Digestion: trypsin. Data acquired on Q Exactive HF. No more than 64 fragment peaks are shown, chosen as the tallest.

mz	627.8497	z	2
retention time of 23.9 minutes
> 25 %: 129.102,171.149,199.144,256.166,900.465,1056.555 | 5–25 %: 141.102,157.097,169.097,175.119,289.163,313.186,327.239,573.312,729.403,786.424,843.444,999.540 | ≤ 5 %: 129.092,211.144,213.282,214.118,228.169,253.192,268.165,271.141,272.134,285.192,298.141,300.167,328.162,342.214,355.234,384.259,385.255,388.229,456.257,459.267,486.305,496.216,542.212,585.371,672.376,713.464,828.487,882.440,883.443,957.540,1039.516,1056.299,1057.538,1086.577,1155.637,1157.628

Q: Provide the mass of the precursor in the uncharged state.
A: Neutral mass: 1253.685 Da; formula: (m/z − 1.00728) × 2.

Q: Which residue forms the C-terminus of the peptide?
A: Arginine, R.

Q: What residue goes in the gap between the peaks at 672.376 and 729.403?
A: Between the peaks lies a gap of 57.027, matching glycine (G), for which the residue mass is 57.021.

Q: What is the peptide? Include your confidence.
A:
1. VVGVGGGGVNAVNR | 0.99

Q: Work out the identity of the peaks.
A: {"y1": 175.119, "y2": 289.163, "y3": 388.229, "y4": 459.267, "y5": 573.312, "y6": 672.376, "y7": 729.403, "y8": 786.424, "y9": 843.444, "y10": 900.465, "y11": 999.540, "y12": 1056.555, "y13": 1155.637, "b2": 199.144, "b3": 256.166, "b4": 355.234, "y2-17": 272.134, "y10-17": 883.443, "y12-17": 1039.516, "a2": 171.149, "a3": 228.169, "a4": 327.239, "int(VG-28)": 129.102, "int(VG)": 157.097, "int(VN)": 214.118, "int(GVN)": 271.141, "int(VGVG)": 313.186, "int(GGVN)": 328.162}

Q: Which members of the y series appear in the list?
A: y1, y2, y3, y4, y5, y6, y7, y8, y9, y10, y11, y12 and y13.